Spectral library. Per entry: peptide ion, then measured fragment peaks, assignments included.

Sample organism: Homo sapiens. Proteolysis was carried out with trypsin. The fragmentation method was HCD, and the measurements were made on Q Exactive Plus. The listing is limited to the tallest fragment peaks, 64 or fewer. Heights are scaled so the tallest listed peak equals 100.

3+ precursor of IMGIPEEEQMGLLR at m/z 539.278
129.066 | 5
143.118 | 12
169.134 | 25
175.119 | 19 "y1"
185.165 | 6
189.069 | 5 "internal-MG"
199.107 | 17 "internal-PE-CO"
199.180 | 14 "internal-LL-CO"
213.160 | 4
217.137 | 43 "a2"
227.103 | 24 "internal-PE"
227.175 | 5 "internal-LL"
240.098 | 5 "internal-EQ-H2O"
241.082 | 9 "internal-EE-H2O"
245.132 | 24 "b2"
258.110 | 4 "internal-EQ"
259.095 | 6 "internal-EE"
288.204 | 16 "y2"
295.180 | 4 "y5^2"
302.153 | 59 "b3"
338.137 | 5 "internal-PEE-H2O"
340.185 | 4 "internal-IPE"
350.203 | 11
356.145 | 27 "internal-PEE"
369.141 | 4
387.243 | 31 "a4"
399.204 | 5 "internal-MGIP"
401.288 | 8 "y3"
415.236 | 21 "b4"
458.308 | 100 "y4"
467.181 | 4
482.224 | 4
485.186 | 21 "internal-PEEE"
502.216 | 9
512.294 | 4 "b5"
532.756 | 4
589.349 | 80 "y5"
592.295 | 9 "y10-H2O^2"
592.792 | 11 "y10-NH3^2"
601.296 | 40 "y10^2"
613.246 | 16 "internal-PEEEQ"
641.335 | 9 "b6"
642.324 | 4
645.831 | 6
657.290 | 4
695.360 | 4
695.877 | 7
700.383 | 13 "y6-NH3"
717.405 | 40 "y6"
770.375 | 7 "b7"
811.411 | 5
819.520 | 7
826.380 | 7
829.432 | 5 "y7-NH3"
846.451 | 14 "y7"
899.438 | 4
957.486 | 4 "y8-H2O"
958.482 | 5 "y8-NH3"
964.435 | 4
975.488 | 22 "y8"
1027.491 | 6 "b9"
1037.634 | 4
1104.542 | 10 "y9"
1201.601 | 6 "y10"
Probability: 0.99

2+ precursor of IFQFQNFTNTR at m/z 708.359
110.071 | 62
120.081 | 79 "immonium F"
129.067 | 9
129.102 | 27
130.086 | 13
136.076 | 26
147.113 | 11
173.129 | 17
175.120 | 21 "y1"
200.139 | 9
201.124 | 28
210.027 | 10
215.103 | 20
217.134 | 36
233.165 | 52 "a2"
245.129 | 30
254.115 | 11
261.159 | 28 "b2"
276.134 | 40
379.200 | 10
389.222 | 24 "b3"
390.210 | 17 "y3"
400.234 | 20
443.215 | 9
491.257 | 22 "y4"
545.302 | 15
552.816 | 13
560.763 | 11
566.808 | 21
569.276 | 31 "y9-H2O^2"
585.294 | 10
585.804 | 9
624.357 | 12
625.346 | 11
633.818 | 65
634.320 | 78
638.333 | 26 "y5"
643.300 | 9 "y10-NH3^2"
648.334 | 14
690.353 | 9
699.372 | 9
700.371 | 9
735.333 | 13 "y6-NH3"
749.389 | 10
752.361 | 51 "y6"
815.339 | 14
827.403 | 36
828.396 | 17
851.437 | 11
862.422 | 15 "y7-H2O"
863.426 | 21
880.430 | 66 "y7"
971.444 | 11
972.432 | 12
995.555 | 16
1027.497 | 100 "y8"
1072.535 | 10
1086.470 | 32
1087.469 | 39
1138.529 | 17 "y9-NH3"
1155.549 | 60 "y9"
1169.582 | 56
1170.578 | 62
1302.604 | 10 "y10"
Probability: 0.99

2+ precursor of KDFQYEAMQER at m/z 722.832
110.071 | 11
129.102 | 100
136.075 | 11 "immonium Y"
175.119 | 28 "y1"
226.118 | 25 "b2-H2O"
244.129 | 23 "b2"
276.133 | 12 "internal-FQ"
391.196 | 16 "b3"
502.235 | 11 "b4-NH3"
563.259 | 21 "y4"
611.341 | 13
634.297 | 41 "y5"
665.294 | 12 "b5-NH3"
694.317 | 33
695.325 | 39
713.833 | 14
714.315 | 38 "precursor-NH3^2"
715.307 | 9
749.250 | 12
763.339 | 51 "y6"
779.080 | 10
926.406 | 89 "y7"
1037.456 | 10
1054.462 | 40 "y8"
1201.528 | 53 "y9"
1316.550 | 74 "y10"
1317.572 | 42
1459.278 | 10
Probability: 0.99